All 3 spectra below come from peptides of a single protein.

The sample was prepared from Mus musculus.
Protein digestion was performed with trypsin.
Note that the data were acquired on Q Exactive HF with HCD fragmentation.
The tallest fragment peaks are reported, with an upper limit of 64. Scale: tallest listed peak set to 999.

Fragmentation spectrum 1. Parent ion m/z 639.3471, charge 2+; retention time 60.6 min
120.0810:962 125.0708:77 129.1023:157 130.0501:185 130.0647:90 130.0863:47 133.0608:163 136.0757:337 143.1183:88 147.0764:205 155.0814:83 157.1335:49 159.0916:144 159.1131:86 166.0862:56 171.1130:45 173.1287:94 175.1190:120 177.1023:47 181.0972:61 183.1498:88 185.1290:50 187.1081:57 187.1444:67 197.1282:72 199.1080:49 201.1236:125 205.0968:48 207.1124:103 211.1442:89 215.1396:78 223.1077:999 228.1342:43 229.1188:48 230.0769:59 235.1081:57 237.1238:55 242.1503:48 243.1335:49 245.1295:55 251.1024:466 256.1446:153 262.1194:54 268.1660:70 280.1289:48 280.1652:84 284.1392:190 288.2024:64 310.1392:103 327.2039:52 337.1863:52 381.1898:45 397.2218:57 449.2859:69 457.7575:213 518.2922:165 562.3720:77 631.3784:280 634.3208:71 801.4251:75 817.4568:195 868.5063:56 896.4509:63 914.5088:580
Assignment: SYLPWLTERL
Est. probability: 0.99
Alternatives: none in contention
Ion assignments: 288.2024 = y2; 518.2922 = y4; 631.3784 = y5; 817.4568 = y6; 914.5088 = y7; 457.7575 = y7^2; 251.1024 = b2; 223.1077 = a2; 397.2218 = int. LPW; 136.0757 = Imm-Y; 159.0916 = Imm-W

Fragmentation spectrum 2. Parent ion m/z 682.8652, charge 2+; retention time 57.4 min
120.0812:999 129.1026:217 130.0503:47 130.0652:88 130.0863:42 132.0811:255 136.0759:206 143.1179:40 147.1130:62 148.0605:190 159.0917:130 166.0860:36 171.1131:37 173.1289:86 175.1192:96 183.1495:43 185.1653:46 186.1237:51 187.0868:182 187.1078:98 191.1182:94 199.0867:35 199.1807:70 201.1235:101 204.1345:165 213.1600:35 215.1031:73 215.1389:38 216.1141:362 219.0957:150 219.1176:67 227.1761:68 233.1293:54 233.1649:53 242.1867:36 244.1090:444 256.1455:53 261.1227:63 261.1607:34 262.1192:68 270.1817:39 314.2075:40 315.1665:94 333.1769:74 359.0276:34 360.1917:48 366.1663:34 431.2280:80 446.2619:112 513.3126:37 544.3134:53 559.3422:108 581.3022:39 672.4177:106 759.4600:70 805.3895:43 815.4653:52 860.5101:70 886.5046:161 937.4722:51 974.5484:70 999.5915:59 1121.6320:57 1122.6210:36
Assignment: GWFNTSLLLEGK
Est. probability: 0.99
Alternatives: none in contention
Ion assignments: 147.1130 = y1; 204.1345 = y2; 333.1769 = y3; 446.2619 = y4; 559.3422 = y5; 759.4600 = y7; 860.5101 = y8; 974.5484 = y9; 1121.6320 = y10; 244.1090 = b2; 129.1026 = y1-H2O; 130.0863 = y1-NH3; 186.1237 = y2-H2O; 187.1078 = y2-NH3; 315.1665 = y3-H2O; 216.1141 = a2; 173.1289 = int. SL-CO; 199.1807 = int. LL-CO; 201.1235 = int. SL; 227.1761 = int. LL; 262.1192 = int. FN; 314.2075 = int. SLL; 120.0812 = Imm-F; 159.0917 = Imm-W

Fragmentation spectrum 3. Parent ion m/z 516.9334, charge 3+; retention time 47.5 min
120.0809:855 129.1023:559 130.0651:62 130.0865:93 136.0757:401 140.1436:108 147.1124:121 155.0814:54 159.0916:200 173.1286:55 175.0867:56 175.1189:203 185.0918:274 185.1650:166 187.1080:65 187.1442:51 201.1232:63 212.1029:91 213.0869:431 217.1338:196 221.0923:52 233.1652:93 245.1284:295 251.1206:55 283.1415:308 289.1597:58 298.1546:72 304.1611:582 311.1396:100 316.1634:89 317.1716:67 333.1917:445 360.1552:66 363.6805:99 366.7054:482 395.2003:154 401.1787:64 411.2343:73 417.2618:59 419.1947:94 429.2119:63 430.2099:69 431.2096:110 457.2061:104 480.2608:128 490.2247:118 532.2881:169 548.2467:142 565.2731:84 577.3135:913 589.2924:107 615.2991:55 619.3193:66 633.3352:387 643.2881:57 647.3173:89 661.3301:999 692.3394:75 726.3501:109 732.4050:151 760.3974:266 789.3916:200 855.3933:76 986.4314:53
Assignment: LFRDEVPDPFWK
Est. probability: 0.99
Alternatives: none in contention
Ion assignments: 147.1124 = y1; 333.1917 = y2; 480.2608 = y3; 577.3135 = y4; 289.1597 = y4^2; 692.3394 = y5; 789.3916 = y6; 395.2003 = y6^2; 417.2618 = b3; 532.2881 = b4; 661.3301 = b5; 760.3974 = b6; 129.1023 = y1-H2O; 130.0865 = y1-NH3; 316.1634 = y2-NH3; 233.1652 = a2; 633.3352 = a5; 732.4050 = a6; 185.0918 = int. PD-CO; 213.0869 = int. PD; 217.1338 = int. PF-CO; 245.1284 = int. PF; 360.1552 = int. DPF; 401.1787 = int. RDE; 431.2096 = int. PFW; 457.2061 = int. PDPF; 548.2467 = int. FRDE; 643.2881 = int. PDPFW; 120.0809 = Imm-F; 159.0916 = Imm-W

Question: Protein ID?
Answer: D-amino-acid oxidase (Dao, P18894).

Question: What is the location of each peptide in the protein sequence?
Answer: LFRDEVPDPFWK (96-107), GWFNTSLLLEGK (130-141), SYLPWLTERL (142-151).

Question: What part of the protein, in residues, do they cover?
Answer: The protein has 345 residues and they cover 34 of them (10%).